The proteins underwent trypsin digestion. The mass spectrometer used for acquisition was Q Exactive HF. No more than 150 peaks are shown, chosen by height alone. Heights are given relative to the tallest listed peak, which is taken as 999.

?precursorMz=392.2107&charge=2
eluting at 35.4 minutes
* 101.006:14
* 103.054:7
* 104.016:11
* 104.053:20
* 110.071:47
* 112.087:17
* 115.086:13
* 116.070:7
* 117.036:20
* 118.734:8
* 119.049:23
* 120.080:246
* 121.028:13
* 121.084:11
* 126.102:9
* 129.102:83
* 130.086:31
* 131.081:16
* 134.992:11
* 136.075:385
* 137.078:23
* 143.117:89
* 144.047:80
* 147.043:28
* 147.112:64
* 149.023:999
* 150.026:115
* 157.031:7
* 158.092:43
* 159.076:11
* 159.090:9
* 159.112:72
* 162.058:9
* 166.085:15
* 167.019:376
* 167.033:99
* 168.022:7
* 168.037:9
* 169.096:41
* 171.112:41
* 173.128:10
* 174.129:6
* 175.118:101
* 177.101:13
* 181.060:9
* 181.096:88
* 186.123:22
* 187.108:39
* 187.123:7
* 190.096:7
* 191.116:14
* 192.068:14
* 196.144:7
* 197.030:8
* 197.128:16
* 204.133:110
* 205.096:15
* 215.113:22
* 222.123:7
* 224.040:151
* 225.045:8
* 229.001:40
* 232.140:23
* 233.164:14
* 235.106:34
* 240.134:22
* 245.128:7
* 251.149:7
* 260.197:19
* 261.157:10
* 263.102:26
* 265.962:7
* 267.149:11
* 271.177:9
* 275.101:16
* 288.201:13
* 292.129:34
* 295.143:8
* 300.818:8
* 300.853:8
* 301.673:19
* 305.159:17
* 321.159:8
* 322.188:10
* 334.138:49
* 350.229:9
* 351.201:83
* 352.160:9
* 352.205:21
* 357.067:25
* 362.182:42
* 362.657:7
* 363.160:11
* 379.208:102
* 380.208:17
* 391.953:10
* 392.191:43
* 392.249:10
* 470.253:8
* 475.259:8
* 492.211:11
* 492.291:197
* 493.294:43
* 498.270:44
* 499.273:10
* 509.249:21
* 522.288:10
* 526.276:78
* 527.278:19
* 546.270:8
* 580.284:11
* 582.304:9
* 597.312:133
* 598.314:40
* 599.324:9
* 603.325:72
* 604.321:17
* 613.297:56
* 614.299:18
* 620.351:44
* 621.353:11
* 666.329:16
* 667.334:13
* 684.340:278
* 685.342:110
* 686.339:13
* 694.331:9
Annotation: 175.118: y1+ +R | 322.188: y2+ +F | 379.208: y3+ +G | 526.276: y4+ +F | 597.312: y5+ +A | 684.340: y6+ +S | 187.108: b2+ +VS | 158.092: y1-NH3+ | 305.159: y2-NH3+ | 362.182: y3-NH3+ | 509.249: y4-NH3+ | 580.284: y5-NH3+ | 666.329: y6-H2O+ | 169.096: b2-H2O+ | 240.134: b3-H2O+ | 159.112: a2+ | 112.087: R-NH3 immonium | 120.080: F immonium | 121.084: F immonium isotope | 380.208: y3+ isotope | 527.278: y4+ isotope | 598.314: y5+ isotope | 599.324: y5+ 2nd isotope | 667.334: y6-H2O+ isotope | 685.342: y6+ isotope | 686.339: y6+ 2nd isotope
Peptide matches:
1) VSAFGFR (high)
Modifications: none
Formula: C37H54N10O9
Precursor error: -0.9 ppm
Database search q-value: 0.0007
Neutral mass: 782.407 Da